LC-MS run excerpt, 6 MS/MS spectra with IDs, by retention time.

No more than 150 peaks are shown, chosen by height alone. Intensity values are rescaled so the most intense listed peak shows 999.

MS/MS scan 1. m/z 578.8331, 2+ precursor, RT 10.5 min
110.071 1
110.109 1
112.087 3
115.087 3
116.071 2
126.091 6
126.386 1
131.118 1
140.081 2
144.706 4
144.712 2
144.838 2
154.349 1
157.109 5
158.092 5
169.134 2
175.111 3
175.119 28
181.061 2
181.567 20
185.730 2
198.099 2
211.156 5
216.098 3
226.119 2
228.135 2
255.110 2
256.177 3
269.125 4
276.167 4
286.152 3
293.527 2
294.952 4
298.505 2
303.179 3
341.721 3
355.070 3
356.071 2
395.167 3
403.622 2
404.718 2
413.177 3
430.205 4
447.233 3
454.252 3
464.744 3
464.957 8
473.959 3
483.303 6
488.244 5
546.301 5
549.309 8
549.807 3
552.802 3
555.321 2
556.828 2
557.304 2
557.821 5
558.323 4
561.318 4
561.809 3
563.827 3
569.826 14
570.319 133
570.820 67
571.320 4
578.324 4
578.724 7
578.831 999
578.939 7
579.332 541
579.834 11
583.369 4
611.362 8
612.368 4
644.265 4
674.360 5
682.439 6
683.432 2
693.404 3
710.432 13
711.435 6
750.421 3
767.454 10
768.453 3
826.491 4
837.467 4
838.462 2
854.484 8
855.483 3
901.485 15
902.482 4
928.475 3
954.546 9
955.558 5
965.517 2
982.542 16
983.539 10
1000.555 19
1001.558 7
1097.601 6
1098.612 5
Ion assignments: 112.087 imm. R-NH3 | 126.091 imm. K(ac)-NH3 | 157.109 y1-H2O | 158.092 y1-NH3 | 175.119 y1 | 216.098 int(SQ) | 228.135 int(GK(ac)) | 256.177 b2 | 286.152 y2-NH3 | 303.179 y2 | 430.205 y4-NH3 | 447.233 y4 | 483.303 b4 | 546.301 y5 | 569.826 parent-H2O^2 | 570.319 parent-NH3^2 | 570.820 parent-NH3^2 isotope | 571.320 parent-NH3^2 2nd isotope | 578.831 parent^2 | 579.332 parent^2 isotope | 579.834 parent^2 2nd isotope | 583.369 a5 | 611.362 b5 | 612.368 b5 isotope | 674.360 y6 | 682.439 a6 | 693.404 b6-NH3 | 710.432 b6 | 711.435 b6 isotope | 750.421 b7-NH3 | 767.454 b7 | 768.453 b7 isotope | 826.491 a8 | 837.467 b8-NH3 | 838.462 b8-NH3 isotope | 854.484 b8 | 855.483 b8 isotope | 901.485 y8 | 902.482 y8 isotope | 954.546 a9 | 955.558 a9 isotope | 965.517 b9-NH3 | 982.542 b9 | 983.539 b9 isotope | 1000.555 y9 | 1001.558 y9 isotope
Leading candidate: RVGK(ac)QVGSQR
Match confidence: 99%

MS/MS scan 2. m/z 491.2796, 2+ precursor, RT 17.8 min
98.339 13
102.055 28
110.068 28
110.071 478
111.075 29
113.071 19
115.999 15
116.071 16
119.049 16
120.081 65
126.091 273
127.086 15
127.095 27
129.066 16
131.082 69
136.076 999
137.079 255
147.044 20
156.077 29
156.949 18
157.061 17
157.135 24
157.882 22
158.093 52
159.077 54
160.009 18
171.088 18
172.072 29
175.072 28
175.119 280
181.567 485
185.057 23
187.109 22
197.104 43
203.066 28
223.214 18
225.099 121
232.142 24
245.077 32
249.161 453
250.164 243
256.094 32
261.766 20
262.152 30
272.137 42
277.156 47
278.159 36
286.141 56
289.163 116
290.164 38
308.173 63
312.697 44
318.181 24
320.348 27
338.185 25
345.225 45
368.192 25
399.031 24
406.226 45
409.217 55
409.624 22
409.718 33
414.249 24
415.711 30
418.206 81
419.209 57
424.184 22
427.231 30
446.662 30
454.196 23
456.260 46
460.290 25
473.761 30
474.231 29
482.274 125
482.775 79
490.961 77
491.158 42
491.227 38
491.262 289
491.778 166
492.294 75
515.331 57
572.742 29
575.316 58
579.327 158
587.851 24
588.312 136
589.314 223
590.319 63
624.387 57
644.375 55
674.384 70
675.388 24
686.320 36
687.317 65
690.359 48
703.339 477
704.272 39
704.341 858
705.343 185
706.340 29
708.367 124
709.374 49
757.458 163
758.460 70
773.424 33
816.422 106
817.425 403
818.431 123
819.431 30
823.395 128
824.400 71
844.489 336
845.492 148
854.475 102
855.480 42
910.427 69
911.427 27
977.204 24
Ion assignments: 102.055 imm. E | 110.071 imm. H | 111.075 imm. H isotope | 126.091 imm. K(ac)-NH3 | 127.095 imm. K(ac)-NH3 isotope | 158.093 y1-NH3 | 175.119 y1 | 197.104 a2 | 225.099 b2 | 338.185 b3 | 345.225 y3 | 482.274 parent-H2O^2 | 482.775 parent-H2O^2 isotope | 515.331 y4 | 644.375 y5 | 690.359 b6-H2O | 708.367 b6 | 709.374 b6 isotope | 757.458 y6 | 758.460 y6 isotope | 844.489 y7 | 845.492 y7 isotope
Leading candidate: HSLEK(ac)AVR
Match confidence: 99%

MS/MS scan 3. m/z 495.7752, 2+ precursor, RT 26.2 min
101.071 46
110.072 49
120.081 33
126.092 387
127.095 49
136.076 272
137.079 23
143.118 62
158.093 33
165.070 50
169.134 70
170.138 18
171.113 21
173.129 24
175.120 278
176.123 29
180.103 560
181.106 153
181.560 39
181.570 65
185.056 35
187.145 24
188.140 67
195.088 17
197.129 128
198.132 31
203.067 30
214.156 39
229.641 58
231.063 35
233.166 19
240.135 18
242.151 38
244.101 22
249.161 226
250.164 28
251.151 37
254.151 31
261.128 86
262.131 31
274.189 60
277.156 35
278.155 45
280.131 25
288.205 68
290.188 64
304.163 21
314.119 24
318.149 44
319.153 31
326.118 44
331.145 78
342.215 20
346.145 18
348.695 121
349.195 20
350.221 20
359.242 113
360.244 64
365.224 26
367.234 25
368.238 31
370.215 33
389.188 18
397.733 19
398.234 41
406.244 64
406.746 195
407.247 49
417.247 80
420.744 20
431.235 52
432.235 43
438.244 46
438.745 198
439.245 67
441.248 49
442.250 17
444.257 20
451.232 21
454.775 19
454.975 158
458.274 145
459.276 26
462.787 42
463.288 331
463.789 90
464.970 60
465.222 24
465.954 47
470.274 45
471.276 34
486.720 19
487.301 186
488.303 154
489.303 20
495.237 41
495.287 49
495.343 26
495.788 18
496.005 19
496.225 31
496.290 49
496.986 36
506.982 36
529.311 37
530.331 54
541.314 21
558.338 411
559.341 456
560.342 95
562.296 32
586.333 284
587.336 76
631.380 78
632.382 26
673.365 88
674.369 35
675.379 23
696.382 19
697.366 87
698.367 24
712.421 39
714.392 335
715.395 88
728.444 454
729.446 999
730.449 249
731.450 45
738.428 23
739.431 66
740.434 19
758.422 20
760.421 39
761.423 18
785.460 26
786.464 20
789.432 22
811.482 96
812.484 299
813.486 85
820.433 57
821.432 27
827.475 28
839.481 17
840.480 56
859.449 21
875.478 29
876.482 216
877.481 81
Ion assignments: 101.071 imm. Q | 136.076 imm. Y | 137.079 imm. Y isotope | 158.093 y1-NH3 | 175.120 y1 | 176.123 y1 isotope | 229.641 y4^2 | 249.161 a2 | 250.164 a2 isotope | 274.189 y2 | 277.156 b2 | 348.695 y7-H2O^2 | 349.195 y7-H2O^2 isotope | 441.248 y4-NH3 | 442.250 y4-NH3 isotope | 458.274 y4 | 459.276 y4 isotope | 529.311 y5 | 586.333 y6 | 587.336 y6 isotope | 696.382 y7-H2O | 697.366 y7-NH3 | 698.367 y7-NH3 isotope | 714.392 y7 | 715.395 y7 isotope | 827.475 y8
Leading candidate: YLQGAPSVR
Match confidence: 99%
Another precursor seems to contribute: DDETIIER [z=2] - 231.063 b2 | 304.163 y2 | 417.247 y3 | 530.331 y4 | 631.380 y5 | 760.421 y6

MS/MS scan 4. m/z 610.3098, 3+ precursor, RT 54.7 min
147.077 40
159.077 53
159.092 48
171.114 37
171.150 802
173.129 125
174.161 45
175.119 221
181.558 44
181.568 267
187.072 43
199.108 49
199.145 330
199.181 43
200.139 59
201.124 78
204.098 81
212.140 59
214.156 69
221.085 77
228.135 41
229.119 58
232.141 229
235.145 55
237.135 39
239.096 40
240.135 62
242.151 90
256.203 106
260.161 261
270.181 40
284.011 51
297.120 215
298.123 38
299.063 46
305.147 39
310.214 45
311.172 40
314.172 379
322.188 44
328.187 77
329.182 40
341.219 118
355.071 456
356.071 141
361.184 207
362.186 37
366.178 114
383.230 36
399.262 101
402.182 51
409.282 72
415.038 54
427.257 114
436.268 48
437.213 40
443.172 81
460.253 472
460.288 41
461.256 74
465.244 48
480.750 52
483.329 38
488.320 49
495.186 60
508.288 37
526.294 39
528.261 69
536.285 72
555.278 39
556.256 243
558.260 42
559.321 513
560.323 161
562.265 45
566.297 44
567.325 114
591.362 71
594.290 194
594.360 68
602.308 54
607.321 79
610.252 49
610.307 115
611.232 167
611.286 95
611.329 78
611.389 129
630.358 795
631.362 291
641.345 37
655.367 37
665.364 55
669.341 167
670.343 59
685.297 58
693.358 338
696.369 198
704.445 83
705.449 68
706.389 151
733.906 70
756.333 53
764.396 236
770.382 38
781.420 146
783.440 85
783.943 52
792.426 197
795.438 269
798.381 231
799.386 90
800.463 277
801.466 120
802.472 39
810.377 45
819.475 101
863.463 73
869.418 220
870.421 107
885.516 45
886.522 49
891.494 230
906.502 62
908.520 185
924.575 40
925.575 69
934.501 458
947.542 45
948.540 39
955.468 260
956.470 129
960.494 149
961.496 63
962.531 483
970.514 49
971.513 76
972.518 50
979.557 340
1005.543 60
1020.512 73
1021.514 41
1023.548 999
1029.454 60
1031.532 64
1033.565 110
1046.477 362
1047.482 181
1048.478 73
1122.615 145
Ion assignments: 175.119 y1 | 232.141 y2 | 242.151 int(GAI) | 270.181 int(AVV) | 314.172 int(AIE) | 328.187 int(VVE) | 341.219 int(K(ac)AV) | 361.184 y3 | 362.186 y3 isotope | 402.182 int(AC(cam)K(ac)) | 443.172 int(PC(cam)GGA) | 460.253 y4 | 461.256 y4 isotope | 480.750 y8^2 | 528.261 a6 | 556.256 b6 | 559.321 y5 | 560.323 y5 isotope | 610.307 parent^3 | 630.358 y6 | 631.362 y6 isotope | 641.345 a7 | 669.341 b7 | 670.343 b7 isotope | 783.440 y7-NH3 | 798.381 b8 | 799.386 b8 isotope | 800.463 y7 | 801.466 y7 isotope | 802.472 y7 2nd isotope | 869.418 b9 | 870.421 b9 isotope | 960.494 y8 | 961.496 y8 isotope | 1029.454 b10 | 1031.532 y9
Leading candidate: LPC(cam)GGAIEAC(cam)K(ac)AVVEGR
Match confidence: 99%

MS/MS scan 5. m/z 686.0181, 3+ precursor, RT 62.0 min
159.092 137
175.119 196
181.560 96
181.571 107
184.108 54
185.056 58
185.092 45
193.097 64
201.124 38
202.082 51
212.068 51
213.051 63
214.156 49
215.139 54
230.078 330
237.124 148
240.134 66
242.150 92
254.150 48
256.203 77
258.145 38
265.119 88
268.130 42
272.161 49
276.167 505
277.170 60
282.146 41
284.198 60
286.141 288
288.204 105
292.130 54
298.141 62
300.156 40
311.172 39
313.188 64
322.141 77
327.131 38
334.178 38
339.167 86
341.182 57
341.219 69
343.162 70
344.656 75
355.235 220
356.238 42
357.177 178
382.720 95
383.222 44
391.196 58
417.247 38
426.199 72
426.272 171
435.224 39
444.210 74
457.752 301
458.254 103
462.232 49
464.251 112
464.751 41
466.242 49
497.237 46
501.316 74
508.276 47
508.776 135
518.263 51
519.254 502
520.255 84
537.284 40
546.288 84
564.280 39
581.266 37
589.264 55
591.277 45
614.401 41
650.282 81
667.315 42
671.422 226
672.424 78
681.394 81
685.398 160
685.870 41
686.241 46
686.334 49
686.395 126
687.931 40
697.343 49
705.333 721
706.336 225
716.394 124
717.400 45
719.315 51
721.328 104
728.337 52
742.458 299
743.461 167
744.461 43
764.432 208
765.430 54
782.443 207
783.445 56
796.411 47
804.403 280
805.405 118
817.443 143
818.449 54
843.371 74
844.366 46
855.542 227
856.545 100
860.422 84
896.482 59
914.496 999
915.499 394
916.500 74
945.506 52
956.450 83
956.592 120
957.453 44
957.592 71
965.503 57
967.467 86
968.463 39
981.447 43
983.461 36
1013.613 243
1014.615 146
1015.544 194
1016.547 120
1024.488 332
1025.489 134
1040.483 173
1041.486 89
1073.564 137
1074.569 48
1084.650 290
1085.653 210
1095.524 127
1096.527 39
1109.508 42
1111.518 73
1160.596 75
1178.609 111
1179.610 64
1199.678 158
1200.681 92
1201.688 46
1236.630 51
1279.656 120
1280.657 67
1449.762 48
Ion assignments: 175.119 y1 | 202.082 a2 | 212.068 b2-H2O | 213.051 b2-NH3 | 230.078 b2 | 254.150 int(GLT-H2O) | 272.161 int(GLT) | 282.146 int(TPT-H2O) | 288.204 y2 | 300.156 int(TPT) | 322.141 int(TYG) | 334.178 int(YGL) | 343.162 b3 | 417.247 y3 | 426.199 b4-H2O | 435.224 int(ITYG) | 444.210 b4 | 457.752 y7^2 | 458.254 y7^2 isotope | 508.276 y8^2 | 546.288 y4 | 589.264 b5-H2O | 716.394 y5 | 717.400 y5 isotope | 817.443 y6 | 818.449 y6 isotope | 860.422 b8-H2O | 896.482 y7-H2O | 914.496 y7 | 915.499 y7 isotope | 916.500 y7 2nd isotope | 1015.544 y8 | 1016.547 y8 isotope | 1160.596 y9-H2O | 1178.609 y9 | 1179.610 y9 isotope | 1279.656 y10 | 1280.657 y10 isotope | 1449.762 y12
Leading candidate: DNITYGLTYTPTK(ac)EEIR
Match confidence: 99%

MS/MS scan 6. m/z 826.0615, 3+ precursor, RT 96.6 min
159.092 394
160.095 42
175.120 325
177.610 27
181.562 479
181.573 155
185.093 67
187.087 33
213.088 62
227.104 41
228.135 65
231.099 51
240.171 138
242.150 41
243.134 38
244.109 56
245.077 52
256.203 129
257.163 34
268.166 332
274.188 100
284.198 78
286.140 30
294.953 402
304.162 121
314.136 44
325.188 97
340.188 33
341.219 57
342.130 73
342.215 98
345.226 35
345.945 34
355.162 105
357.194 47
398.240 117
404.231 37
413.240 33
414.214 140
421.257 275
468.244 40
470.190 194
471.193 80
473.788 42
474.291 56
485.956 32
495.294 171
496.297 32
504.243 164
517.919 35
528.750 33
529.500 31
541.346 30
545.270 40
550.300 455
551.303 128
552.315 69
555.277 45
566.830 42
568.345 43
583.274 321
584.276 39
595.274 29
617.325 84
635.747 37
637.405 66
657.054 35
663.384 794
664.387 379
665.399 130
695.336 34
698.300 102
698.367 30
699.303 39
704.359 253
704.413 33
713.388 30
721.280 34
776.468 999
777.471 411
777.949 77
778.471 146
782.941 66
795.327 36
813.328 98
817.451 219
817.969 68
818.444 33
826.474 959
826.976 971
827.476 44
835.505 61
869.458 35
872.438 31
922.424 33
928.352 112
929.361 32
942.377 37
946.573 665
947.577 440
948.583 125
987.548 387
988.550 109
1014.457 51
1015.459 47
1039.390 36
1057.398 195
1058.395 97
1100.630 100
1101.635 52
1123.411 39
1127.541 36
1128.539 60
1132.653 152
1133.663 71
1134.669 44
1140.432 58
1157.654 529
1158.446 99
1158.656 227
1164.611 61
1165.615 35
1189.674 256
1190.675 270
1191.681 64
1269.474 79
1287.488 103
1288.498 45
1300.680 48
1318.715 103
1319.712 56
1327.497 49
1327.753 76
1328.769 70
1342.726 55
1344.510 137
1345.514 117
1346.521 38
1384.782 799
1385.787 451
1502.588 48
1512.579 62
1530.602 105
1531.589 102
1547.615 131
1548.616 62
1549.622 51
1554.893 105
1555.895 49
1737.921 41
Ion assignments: 159.092 imm. W | 160.095 imm. W isotope | 175.120 y1 | 185.093 a2 | 213.088 b2 | 227.104 int(PE) | 231.099 int(ET) | 242.150 int(QI) | 243.134 int(LE) | 244.109 int(GW) | 245.077 int(DE) | 256.203 int(K(ac)I-CO) | 257.163 y2-NH3 | 274.188 y2 | 284.198 int(K(ac)I) | 314.136 a3 | 342.130 b3 | 355.162 int(PEQ) | 357.194 int(WK(ac)) | 404.231 y3-NH3 | 414.214 int(GWK(ac)) | 421.257 y3 | 468.244 int(PEQI) | 470.190 b4 | 471.193 b4 isotope | 473.788 y7^2 | 550.300 y4 | 551.303 y4 isotope | 555.277 a5 | 566.830 y8^2 | 583.274 b5 | 584.276 b5 isotope | 663.384 y5 | 664.387 y5 isotope | 698.300 b6 | 699.303 b6 isotope | 776.468 y6 | 777.471 y6 isotope | 778.471 y6 2nd isotope | 813.328 b7 | 928.352 b8 | 929.361 b8 isotope | 946.573 y7 | 947.577 y7 isotope | 948.583 y7 2nd isotope | 1039.390 b9-H2O | 1057.398 b9 | 1058.395 b9 isotope | 1132.653 y8 | 1133.663 y8 isotope | 1134.669 y8 2nd isotope | 1140.432 b10-H2O | 1158.446 b10 | 1189.674 y9 | 1190.675 y9 isotope | 1191.681 y9 2nd isotope | 1269.474 b11-H2O | 1287.488 b11 | 1288.498 b11 isotope | 1318.715 y10 | 1319.712 y10 isotope | 1344.510 b12 | 1345.514 b12 isotope | 1346.521 b12 2nd isotope | 1502.588 a13 | 1512.579 b13-H2O | 1530.602 b13
Leading candidate: DPEQIDDDETEGWK(ac)ILEFVR
Match confidence: 99%

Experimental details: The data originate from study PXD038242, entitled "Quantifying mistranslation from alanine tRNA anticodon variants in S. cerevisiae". Sample source (organism): Saccharomyces cerevisiae. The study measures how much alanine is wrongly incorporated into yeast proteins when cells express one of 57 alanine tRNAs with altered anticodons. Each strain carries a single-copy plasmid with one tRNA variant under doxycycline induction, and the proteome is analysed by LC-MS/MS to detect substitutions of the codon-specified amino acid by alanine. Bead-beating lysis, reduction/alkylation, LysC digestion (or Sulfo-NHS acetylation plus trypsin for Lys variants), C18 stage-tip desalting; C18 nanoLC 95-min gradient, Orbitrap Eclipse data-dependent HCD MS/MS. Digestion: trypsin. The measurements used Orbitrap Eclipse as the mass spectrometer and HCD for fragmentation.